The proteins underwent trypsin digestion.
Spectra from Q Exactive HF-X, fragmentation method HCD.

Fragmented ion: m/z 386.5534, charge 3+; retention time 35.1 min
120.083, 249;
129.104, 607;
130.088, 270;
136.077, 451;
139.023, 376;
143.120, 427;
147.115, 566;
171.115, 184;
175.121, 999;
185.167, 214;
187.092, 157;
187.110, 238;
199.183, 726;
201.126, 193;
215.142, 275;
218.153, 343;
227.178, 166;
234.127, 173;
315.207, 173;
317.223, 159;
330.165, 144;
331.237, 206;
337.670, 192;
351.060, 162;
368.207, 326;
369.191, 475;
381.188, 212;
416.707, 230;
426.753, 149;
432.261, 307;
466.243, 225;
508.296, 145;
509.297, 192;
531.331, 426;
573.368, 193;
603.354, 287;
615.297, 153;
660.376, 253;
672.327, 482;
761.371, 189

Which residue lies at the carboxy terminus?
Lysine, K.

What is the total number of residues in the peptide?
11 amino acid residues.

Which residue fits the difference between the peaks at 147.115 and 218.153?
That is a gap of 71.038, so it matches alanine (A) (residue mass 71.037).

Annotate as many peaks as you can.
- y1 +K, 147.115
- y2 +A, 218.153
- y6 2+, 337.670
- y7 +S, 761.371
- y7 2+, 381.188
- y8 2+ +A, 416.707
- y9 2+ +V, 466.243
- b2 +LI, 227.178
- y1-H2O, 129.104
- y1-NH3, 130.088
- y2-NH3, 201.126
- a2, 199.183
- immonium F, 120.083

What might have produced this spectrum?
LIVASHGDFAK
Certainty: 99%

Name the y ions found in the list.
y1, y2, y6, y7, y8 and y9.

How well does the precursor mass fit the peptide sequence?
The calculated m/z equals 386.5486; accordingly, the error equals +12.3 ppm.

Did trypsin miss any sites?
Zero missed sites.